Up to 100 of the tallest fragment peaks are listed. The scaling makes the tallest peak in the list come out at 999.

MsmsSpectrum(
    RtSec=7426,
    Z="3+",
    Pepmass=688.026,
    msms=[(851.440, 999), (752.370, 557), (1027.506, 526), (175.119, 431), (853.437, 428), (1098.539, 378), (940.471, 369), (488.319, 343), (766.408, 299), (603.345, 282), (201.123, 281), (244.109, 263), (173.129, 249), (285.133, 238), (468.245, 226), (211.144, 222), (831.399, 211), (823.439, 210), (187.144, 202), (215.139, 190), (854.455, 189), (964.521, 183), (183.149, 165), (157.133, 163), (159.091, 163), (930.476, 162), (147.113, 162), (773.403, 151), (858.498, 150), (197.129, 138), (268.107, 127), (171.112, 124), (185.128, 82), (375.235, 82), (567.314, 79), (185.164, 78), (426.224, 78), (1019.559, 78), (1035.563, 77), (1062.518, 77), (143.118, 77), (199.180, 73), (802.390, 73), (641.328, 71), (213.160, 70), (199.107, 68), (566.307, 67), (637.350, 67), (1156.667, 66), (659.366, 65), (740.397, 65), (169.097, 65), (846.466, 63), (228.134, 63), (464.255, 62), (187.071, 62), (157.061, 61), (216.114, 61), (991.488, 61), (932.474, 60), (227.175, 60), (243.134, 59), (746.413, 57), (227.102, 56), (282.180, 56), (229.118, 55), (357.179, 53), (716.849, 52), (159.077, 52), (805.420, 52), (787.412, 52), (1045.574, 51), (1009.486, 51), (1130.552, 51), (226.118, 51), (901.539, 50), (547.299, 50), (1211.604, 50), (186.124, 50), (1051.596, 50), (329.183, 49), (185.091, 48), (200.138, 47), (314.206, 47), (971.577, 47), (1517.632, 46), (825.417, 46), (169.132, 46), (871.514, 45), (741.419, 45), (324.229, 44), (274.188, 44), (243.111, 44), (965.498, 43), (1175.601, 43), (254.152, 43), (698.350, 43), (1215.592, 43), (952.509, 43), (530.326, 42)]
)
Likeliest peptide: FHPLAADVLASSSYDLTVR
P(correct): 99%
PTMs: none
Chemical formula: C93H144N24O29
Theoretical neutral mass: 2061.0531 Da
Matched intensity: 64%
Cleavages seen: 15 of 18
Source protein: Coronin-7 (Coro7, Q9D2V7)
Order not shown by the fragments: F1-H2, P3-A5
Marked peaks: b8 = 851.440, b7 = 752.370, y9 = 1027.506, y1 = 175.119, y7 = 853.437, y10 = 1098.539, y8 = 940.471, y4 = 488.319, y6 = 766.408, y5 = 603.345, TV internal = 201.123, TV-CO internal = 173.129, b2 = 285.133, PLAAD internal = 468.245, PL internal = 211.144, a8 = 823.439, LT-CO internal = 187.144, LT internal = 215.139, b9 = 964.521, PL-CO internal = 183.149, LA-CO internal = 157.133, LT-H2O internal = 197.129, LA internal = 185.128, y3 = 375.235, PLAADV internal = 567.314, VL-CO internal = 185.164, b8++ = 426.224, b10 = 1035.563, VL internal = 213.160, b5 = 566.307, b6 = 637.350, AD internal = 187.071, PLA internal = 282.180, DL internal = 229.118, AADV internal = 357.179, AS internal = 159.077, y9-H2O = 1009.486, LTV internal = 314.206, y2 = 274.188

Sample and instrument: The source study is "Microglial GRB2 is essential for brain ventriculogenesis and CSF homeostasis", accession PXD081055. In terms of species, the sample is from Mus musculus. The sample: material: whole brain; genotype: wild type (Grb2 fl/fl control). Proteolysis: trypsin. Instrument used: Q Exactive Plus. Fragmentation used: HCD.